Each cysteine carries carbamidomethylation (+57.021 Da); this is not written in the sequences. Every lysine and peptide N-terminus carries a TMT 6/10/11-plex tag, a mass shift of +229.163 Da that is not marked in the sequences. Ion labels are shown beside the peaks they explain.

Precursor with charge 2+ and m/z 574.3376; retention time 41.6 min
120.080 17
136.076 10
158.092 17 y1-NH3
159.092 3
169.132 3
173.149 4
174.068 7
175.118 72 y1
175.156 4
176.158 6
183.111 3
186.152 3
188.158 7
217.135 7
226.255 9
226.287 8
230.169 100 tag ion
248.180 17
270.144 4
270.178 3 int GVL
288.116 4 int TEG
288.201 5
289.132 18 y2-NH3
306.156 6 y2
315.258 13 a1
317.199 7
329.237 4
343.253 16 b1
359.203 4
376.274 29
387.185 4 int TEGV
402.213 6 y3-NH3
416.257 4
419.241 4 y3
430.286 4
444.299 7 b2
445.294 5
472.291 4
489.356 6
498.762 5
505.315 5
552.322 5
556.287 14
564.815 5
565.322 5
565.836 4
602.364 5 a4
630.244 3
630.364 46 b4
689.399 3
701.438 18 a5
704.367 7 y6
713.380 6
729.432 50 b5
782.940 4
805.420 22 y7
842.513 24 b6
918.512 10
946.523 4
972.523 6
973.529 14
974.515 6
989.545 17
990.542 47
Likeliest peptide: LTEGVLMR
ID confidence: 98%
Chemical formula: C47[13C]4H91N12[15N]O14S | Bond coverage: 6 of 7 | Protein's organism: Homo sapiens | Observed mass: 1146.661 Da

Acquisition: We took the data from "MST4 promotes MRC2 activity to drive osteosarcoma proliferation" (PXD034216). The sample was obtained from Homo sapiens. Sample conditions: strain: SaOS-2; material: osteosarcoma cells; tmt mix: MST4 overexpression and empty vector control, three replicates each. Digest: trypsin. Instrument and fragmentation method: Orbitrap Fusion, HCD.